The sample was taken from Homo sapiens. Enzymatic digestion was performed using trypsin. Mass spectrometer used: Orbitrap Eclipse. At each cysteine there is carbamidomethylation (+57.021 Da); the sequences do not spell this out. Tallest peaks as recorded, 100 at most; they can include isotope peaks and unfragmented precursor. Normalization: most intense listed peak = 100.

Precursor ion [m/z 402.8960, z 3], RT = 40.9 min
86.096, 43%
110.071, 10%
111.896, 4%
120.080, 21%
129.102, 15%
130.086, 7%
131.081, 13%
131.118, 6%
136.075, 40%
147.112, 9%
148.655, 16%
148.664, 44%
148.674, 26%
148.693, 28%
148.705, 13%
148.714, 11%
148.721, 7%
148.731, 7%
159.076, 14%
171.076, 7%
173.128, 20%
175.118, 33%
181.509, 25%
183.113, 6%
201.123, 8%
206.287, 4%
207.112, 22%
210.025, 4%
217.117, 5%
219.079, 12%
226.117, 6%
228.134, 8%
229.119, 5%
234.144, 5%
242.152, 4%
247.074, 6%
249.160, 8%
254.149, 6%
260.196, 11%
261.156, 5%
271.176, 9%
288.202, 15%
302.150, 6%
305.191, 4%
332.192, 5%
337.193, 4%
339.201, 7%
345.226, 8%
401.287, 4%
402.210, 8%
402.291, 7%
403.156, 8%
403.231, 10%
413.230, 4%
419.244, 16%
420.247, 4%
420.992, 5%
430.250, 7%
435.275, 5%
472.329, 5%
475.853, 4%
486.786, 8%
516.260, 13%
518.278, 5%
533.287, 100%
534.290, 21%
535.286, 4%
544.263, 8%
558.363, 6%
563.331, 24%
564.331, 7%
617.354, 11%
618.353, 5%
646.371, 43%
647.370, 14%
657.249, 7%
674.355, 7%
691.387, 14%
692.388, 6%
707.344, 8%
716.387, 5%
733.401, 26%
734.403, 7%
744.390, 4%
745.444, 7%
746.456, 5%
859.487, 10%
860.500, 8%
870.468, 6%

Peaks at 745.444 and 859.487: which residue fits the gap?
A gap of 114.043 fits asparagine (N), residue mass 114.043.

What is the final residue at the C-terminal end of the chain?
Lysine [K].

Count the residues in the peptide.
Length: 10 residues.

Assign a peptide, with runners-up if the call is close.
AYINKVEELK - 99%

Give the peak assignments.
ion	m/z
y1 +K	147.112
y2 +L	260.196
y4 +EE	518.278
y5 +V	617.354
y6 +K	745.444
y7 +N	859.487
y7(2+)	430.250
y8(2+) +I	486.786
y1-18	129.102
y1-17	130.086
a2	207.112
L/I immonium	86.096
Y immonium	136.075
y5+i	618.353
Another precursor seems to contribute: ASINMLR (2+), giving b2 159.076, y1 175.118, y2 288.202, y3 419.244, y4 533.287, y5 646.371, y6 733.401